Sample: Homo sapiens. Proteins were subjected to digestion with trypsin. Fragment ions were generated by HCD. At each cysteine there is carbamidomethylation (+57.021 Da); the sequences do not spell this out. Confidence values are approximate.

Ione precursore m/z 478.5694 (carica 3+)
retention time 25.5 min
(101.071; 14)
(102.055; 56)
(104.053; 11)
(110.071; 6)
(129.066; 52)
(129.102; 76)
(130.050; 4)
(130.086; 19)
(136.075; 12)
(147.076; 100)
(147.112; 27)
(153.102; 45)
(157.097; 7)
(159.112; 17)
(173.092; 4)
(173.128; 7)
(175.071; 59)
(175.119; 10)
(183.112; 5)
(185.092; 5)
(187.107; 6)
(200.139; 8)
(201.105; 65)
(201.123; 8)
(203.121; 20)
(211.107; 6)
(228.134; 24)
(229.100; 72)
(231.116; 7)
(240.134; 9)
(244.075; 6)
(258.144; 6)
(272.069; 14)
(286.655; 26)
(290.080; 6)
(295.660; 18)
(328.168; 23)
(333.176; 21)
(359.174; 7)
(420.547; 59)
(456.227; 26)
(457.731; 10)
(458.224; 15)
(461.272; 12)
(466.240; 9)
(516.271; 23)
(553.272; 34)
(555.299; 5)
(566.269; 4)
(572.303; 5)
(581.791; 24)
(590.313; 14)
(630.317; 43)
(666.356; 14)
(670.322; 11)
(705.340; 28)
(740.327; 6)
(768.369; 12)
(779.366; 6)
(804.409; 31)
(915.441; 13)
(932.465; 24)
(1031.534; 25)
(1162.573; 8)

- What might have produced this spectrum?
  1) SSPMVQVDEKGEK 0.99

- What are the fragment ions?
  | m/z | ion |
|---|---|
| 101.071 | Q immonium |
| 102.055 | E immonium |
| 104.053 | M immonium |
| 129.102 | y1-H2O |
| 130.086 | y1-NH3 |
| 147.076 | a2 |
| 147.112 | y1 |
| 157.097 | internal SP-CO |
| 175.071 | b2 |
| 185.092 | internal SP |
| 200.139 | internal VQ-CO |
| 201.105 | internal PM-CO |
| 203.121 | internal MV-CO |
| 228.134 | internal VQ |
| 229.100 | internal PM |
| 231.116 | internal MV |
| 258.144 | y2-H2O |
| 286.655 | y5-H2O++ |
| 295.660 | y5++ |
| 328.168 | internal PMV |
| 333.176 | y3 |
| 359.174 | internal MVQ |
| 420.547 | y11+++ |
| 456.227 | internal PMVQ |
| 457.731 | y8-H2O++ |
| 458.224 | y8-NH3++ |
| 461.272 | y4 |
| 516.271 | y9++ |
| 572.303 | y5-H2O |
| 581.791 | y10++ |
| 590.313 | y5 |
| 630.317 | y11++ |
| 670.322 | internal PMVQVD |
| 705.340 | y6 |
| 804.409 | y7 |
| 915.441 | y8-NH3 |
| 932.465 | y8 |
| 1031.534 | y9 |
| 1162.573 | y10 |